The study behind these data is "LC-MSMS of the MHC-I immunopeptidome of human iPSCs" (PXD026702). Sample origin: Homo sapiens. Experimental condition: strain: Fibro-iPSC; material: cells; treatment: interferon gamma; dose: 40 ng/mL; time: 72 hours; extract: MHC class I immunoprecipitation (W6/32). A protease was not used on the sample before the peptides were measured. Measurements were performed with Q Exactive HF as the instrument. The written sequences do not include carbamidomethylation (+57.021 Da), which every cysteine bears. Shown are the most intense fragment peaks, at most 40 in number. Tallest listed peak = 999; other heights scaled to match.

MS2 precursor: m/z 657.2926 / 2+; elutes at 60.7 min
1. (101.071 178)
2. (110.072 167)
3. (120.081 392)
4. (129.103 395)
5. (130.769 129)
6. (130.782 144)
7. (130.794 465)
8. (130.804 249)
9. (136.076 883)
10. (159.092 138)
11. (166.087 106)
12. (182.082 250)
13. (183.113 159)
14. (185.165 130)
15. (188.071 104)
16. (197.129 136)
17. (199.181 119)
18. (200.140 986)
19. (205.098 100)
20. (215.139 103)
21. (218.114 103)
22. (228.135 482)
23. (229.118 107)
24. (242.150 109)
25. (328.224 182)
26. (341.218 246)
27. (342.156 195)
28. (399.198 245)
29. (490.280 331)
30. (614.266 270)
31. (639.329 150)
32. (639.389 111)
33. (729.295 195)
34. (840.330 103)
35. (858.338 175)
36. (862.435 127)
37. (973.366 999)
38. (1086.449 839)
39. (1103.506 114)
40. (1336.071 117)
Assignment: NLIDEDGTNHW (near certain, 99%)
Calculated monoisotopic mass: 1312.5684 Da | Precursor mass error: +1.7 ppm | Protein's organism: Homo sapiens
Peak identities: 973.37 = y8, 200.14 = a2, 1086.45 = y9, 228.14 = b2, 614.27 = y5, 341.22 = b3, 342.16 = y2, 729.30 = y6, 858.34 = y7, 110.07 = imm. H, 159.09 = imm. W, 229.12 = internal ID, 840.33 = y7-H2O, 205.10 = y1